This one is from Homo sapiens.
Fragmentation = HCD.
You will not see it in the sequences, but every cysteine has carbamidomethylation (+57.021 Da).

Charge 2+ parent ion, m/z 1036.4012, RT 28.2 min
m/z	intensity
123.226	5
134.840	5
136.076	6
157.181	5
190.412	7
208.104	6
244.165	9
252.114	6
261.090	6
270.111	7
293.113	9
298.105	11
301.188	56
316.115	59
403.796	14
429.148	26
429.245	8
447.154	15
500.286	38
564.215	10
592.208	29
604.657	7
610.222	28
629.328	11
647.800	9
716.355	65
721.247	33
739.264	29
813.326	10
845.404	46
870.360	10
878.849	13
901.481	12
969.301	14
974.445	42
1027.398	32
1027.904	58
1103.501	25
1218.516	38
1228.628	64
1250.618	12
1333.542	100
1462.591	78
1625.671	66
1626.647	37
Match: EGEMYEDDEEESEAQGPK [high, 99%]
PTMs: none; Molecular formula: C83H122N20O40S; Matched intensity: 82%; Bond coverage: 14 of 17; From protein: Tubulin beta-3 chain (TUBB3, Q13509); Protein positions: 433-450; Taxon: Homo sapiens; Neutral mass: 2070.788 Da
Peak annotations: 136.076 [Y immonium]; 244.165 [y2]; 261.090 [int EM]; 293.113 [int YE]; 298.105 [b3-H2O]; 301.188 [y3]; 316.115 [b3]; 429.148 [b4-H2O]; 429.245 [y4]; 447.154 [b4]; 500.286 [y5]; 592.208 [b5-H2O]; 610.222 [b5]; 629.328 [y6]; 716.355 [y7]; 721.247 [b6-H2O]; 739.264 [b6]; 813.326 [y14 2+]; 845.404 [y8]; 878.849 [y15 2+]; 969.301 [b8]; 974.445 [y9]; 1027.398 [prec-H2O 2+]; 1027.904 [prec-NH3 2+]; 1103.501 [y10]; 1218.516 [y11]; 1333.542 [y12]; 1462.591 [y13]; 1625.671 [y14]